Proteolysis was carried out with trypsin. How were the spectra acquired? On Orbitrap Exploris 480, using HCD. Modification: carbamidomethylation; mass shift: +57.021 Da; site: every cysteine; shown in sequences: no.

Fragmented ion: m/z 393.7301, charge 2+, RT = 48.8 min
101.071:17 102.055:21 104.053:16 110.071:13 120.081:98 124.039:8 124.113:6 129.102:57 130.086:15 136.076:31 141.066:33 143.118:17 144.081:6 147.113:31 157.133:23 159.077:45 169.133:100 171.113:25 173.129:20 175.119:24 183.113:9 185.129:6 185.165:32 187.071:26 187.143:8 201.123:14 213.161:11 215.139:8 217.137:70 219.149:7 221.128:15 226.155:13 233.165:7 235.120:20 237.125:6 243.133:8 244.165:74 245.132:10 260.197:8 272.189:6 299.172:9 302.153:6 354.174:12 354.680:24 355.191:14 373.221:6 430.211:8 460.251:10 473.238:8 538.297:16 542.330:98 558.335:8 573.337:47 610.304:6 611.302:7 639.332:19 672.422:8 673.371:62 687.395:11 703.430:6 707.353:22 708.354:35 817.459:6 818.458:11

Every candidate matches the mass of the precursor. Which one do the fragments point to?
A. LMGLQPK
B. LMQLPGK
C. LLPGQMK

A, namely LMGLQPK. Matched b and y ion counts: 6 for A, 4 for B and 2 for C.

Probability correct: 0.90
Other contenders: LMGIQPK (confidence 0.10)
Assigned peaks under the best match: imm Q at 101.07 | imm M at 104.05 | y1-H2O at 129.10 | y1-NH3 at 130.09 | y1 at 147.11 | a2 at 217.14 | y2-H2O at 226.16 | y2 at 244.17 | b2 at 245.13 | int GLQ at 299.17 | b3 at 302.15 | int MGLQ at 430.21 | y5 at 542.33 | y6 at 673.37